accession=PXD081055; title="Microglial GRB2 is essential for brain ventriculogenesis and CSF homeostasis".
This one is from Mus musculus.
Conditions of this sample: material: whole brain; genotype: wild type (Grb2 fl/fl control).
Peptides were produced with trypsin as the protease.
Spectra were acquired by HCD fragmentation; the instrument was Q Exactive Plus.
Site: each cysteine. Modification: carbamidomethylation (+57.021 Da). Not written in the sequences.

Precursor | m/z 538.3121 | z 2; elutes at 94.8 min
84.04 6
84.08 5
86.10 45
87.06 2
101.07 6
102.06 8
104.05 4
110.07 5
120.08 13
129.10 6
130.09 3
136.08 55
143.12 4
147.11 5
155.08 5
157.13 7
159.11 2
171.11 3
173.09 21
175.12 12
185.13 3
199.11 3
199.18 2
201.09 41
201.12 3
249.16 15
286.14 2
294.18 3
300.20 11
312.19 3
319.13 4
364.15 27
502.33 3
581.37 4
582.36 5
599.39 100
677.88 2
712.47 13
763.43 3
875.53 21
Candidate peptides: {"AEYIPTIIR": "99%"}
Elemental formula: C50H82N12O14
Theoretical neutral mass: 1074.6073 Da
Interpreted peaks: [(84.04, "immonium E-H2O"), (86.10, "immonium L/I"), (102.06, "immonium E"), (136.08, "immonium Y"), (171.11, "int PT-CO"), (173.09, "a2"), (175.12, "y1"), (199.11, "int PT"), (201.09, "b2"), (294.18, "int IPT-H2O"), (300.20, "y5²⁺"), (312.19, "int IPT"), (364.15, "b3"), (502.33, "y4"), (581.37, "y5-H2O"), (582.36, "y5-NH3"), (599.39, "y5"), (712.47, "y6"), (875.53, "y7")]